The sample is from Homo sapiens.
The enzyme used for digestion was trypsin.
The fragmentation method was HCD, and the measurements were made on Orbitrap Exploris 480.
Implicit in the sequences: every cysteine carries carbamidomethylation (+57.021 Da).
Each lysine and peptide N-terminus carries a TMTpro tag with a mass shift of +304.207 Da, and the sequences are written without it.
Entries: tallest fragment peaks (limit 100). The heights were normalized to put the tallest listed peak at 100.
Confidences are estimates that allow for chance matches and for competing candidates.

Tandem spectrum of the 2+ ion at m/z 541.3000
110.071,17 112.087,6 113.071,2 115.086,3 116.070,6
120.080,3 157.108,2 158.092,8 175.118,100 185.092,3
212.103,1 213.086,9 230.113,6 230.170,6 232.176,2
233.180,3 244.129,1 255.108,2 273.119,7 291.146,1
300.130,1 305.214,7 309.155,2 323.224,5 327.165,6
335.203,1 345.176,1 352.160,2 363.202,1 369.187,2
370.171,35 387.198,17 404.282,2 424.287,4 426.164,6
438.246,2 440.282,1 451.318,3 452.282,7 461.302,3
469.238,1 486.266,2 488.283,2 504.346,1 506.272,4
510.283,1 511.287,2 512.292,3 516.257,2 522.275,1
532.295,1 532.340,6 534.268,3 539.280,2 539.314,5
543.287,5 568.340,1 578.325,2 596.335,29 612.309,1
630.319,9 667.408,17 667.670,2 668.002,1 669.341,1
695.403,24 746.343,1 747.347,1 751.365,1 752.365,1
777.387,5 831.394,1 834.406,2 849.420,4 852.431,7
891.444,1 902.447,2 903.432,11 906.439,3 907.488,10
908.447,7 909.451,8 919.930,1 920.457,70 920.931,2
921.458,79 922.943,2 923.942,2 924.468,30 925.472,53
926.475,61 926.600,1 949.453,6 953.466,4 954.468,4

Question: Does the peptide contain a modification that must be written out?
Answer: Nope.

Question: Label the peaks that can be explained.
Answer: 175.12 (y1 +R); 387.20 (y3 +PD); 486.27 (y4 +V); 543.29 (y5 +G); 630.32 (y6 +S); 452.28 (b1 +F); 539.31 (b2 +S); 596.34 (b3 +G); 695.40 (b4 +V); 907.49 (b6 +PD); 157.11 (y1-H2O); 158.09 (y1-NH3); 273.12 (y2-NH3); 369.19 (y3-H2O); 370.17 (y3-NH3); 469.24 (y4-NH3); 612.31 (y6-H2O); 578.33 (b3-H2O); 424.29 (a1); 568.34 (a3); 667.41 (a4); 532.30 (prec-H2O^2); 244.13 (SGV internal); 112.09 (imm. R-NH3); 120.08 (imm. F); 305.21 (whole tag)

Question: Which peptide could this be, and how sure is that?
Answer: FSGVPDR (very strong, 98%)

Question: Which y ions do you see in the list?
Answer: y1, y3, y4, y5 and y6.

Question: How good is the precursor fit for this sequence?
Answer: Error in ppm: -3.1 (calculated m/z 541.3017).

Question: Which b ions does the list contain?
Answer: b1, b2, b3, b4 and b6.

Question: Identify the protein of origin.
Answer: Probable non-functional immunoglobulin kappa variable 2D-24 (IGKV2D-24, A0A075B6R9), residues 80 to 86; it is shared, with other genes numbering 4.